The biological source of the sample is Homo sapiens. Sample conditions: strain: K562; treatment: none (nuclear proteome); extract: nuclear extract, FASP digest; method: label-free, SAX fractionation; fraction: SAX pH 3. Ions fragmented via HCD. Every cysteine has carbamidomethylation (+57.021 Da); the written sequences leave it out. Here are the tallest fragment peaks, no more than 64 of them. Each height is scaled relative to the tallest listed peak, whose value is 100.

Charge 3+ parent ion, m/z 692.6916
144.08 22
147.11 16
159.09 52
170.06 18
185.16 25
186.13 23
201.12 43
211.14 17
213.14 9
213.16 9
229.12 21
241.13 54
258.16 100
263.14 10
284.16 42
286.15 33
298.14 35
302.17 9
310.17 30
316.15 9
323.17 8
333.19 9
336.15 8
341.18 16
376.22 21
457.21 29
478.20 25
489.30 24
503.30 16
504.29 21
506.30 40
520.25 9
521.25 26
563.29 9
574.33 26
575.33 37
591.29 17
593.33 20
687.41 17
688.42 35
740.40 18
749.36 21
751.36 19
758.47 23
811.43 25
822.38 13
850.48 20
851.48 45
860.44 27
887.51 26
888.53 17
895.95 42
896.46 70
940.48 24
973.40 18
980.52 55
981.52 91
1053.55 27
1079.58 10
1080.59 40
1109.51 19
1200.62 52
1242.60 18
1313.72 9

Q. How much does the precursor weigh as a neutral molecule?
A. The value is 2075.053 Da, the product of (m/z − 1.00728) and 3.

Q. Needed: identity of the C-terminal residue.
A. That is lysine (K).

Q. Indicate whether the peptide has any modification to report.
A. Nope.

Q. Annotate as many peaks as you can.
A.
- a2, 258.16
- y16(2+) M+1, 896.46
- y10, 1200.62
- Imm-W, 159.09
- SPV internal, 284.16
- y16(2+), 895.95
- y4, 506.30
- b2, 286.15
- y2, 310.17
- y15(2+), 860.44
- y9, 1053.55
- y7, 811.43
- y8, 940.48
- y5, 593.33
- y6, 740.40
- y1, 147.11
- y11, 1313.72
- PDGHI internal, 520.25

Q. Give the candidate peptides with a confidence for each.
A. WVAPDGHIFLEAFSPVYK
Certainty: 99%
Also possible: nothing close

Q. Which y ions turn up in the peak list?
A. y1, y2, y4, y5, y6, y7, y8, y9, y10, y11, y15 and y16.

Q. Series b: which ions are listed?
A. b2.

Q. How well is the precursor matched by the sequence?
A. Computed m/z 692.6912, giving +0.6 ppm error.